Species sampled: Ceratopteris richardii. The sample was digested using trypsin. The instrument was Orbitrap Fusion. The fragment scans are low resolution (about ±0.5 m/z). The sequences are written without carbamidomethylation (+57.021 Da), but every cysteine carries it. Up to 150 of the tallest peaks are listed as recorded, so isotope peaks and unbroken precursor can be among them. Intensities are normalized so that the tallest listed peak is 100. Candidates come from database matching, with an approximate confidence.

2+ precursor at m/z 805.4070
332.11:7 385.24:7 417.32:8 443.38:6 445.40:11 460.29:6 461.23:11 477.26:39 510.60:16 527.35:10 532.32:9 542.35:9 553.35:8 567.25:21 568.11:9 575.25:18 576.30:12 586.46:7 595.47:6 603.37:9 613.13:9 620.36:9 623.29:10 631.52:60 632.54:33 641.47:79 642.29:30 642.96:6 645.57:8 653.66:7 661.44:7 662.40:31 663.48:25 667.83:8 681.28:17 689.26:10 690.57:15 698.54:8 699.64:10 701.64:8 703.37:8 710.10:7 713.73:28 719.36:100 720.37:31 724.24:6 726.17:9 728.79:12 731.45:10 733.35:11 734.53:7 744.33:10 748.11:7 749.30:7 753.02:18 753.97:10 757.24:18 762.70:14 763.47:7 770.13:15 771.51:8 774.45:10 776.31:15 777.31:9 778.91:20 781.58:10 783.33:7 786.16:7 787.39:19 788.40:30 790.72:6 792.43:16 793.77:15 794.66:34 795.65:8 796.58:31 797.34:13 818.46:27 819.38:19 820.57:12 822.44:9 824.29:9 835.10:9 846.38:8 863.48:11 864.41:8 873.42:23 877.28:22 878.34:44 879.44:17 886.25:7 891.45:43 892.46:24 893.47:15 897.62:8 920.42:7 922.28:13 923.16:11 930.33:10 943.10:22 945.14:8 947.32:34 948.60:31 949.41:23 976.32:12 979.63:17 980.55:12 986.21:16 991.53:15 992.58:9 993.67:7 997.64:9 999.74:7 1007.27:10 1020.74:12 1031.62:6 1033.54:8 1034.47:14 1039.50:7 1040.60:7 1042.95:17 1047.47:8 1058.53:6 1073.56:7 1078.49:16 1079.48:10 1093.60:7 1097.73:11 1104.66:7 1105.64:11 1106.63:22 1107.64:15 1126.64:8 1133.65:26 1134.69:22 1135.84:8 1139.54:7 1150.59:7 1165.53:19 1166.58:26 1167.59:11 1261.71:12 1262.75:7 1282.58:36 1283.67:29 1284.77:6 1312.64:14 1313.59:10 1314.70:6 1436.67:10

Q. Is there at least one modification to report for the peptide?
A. The answer is no.

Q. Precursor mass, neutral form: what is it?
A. 1608.799 Da, the result of (m/z minus 1.00728) times 2.

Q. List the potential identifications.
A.
* LALFSMEVGSDWVR: 99%

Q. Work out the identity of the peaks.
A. y3 = 460.29, y4 = 575.25, y5 = 662.40, y6 = 719.36, y7 = 818.46, y8 = 947.32, y9 = 1078.49, y10 = 1165.53, y11 = 1312.64, b4 = 445.40, b5 = 532.32, b7 = 792.43, b8 = 891.45, b9 = 948.60, b11 = 1150.59, y3-NH3 = 443.38, b7-H2O = 774.45, b8-H2O = 873.42, a4 = 417.32, precursor-H2O 2+ = 796.58, y6 M+1 = 720.37, b8 M+1 = 892.46, b9 M+1 = 949.41, y9 M+1 = 1079.48, y11 M+1 = 1313.59

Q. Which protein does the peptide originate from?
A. Aminotransferase class I/classII large domain-containing protein (KP509_22G058700, A0A8T2S8H6), residues 161 to 174.

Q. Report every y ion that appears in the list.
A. y3, y4, y5, y6, y7, y8, y9, y10 and y11.

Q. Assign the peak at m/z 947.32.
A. Assignment for m/z 947.32: y8, i.e. the last 8 residues (EVGSDWVR), charge 1+.

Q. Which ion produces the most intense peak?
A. Identity of m/z 719.36: y6 - the last 6 residues (GSDWVR), charge 1+.